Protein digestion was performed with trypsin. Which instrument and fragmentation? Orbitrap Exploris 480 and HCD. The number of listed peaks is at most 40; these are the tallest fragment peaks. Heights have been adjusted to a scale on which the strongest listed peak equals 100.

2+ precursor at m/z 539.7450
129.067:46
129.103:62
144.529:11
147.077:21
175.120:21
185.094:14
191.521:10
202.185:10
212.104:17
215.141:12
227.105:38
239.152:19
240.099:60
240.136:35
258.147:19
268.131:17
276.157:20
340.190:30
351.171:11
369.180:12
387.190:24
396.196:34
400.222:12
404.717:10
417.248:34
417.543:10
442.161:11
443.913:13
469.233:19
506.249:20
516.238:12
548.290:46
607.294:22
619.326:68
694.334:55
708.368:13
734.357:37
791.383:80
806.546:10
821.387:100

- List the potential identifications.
  EQSDAMLER
How sure: 99%

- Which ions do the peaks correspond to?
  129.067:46 ?
129.103:62 ?
144.529:11 ?
147.077:21 ?
175.120:21 y(1)
185.094:14 ?
191.521:10 ?
202.185:10 ?
212.104:17 ?
215.141:12 ?
227.105:38 ?
239.152:19 ?
240.099:60 b(2)-H2O
240.136:35 ?
258.147:19 ?
268.131:17 ?
276.157:20 ?
340.190:30 ?
351.171:11 ?
369.180:12 ?
387.190:24 ?
396.196:34 ?
400.222:12 y(3)-NH3
404.717:10 ?
417.248:34 y(3)
417.543:10 ?
442.161:11 b(4)-H2O
443.913:13 ?
469.233:19 ?
506.249:20 ?
516.238:12 ?
548.290:46 y(4)
607.294:22 ?
619.326:68 y(5)
694.334:55 ?
708.368:13 ?
734.357:37 y(6)
791.383:80 ?
806.546:10 ?
821.387:100 y(7)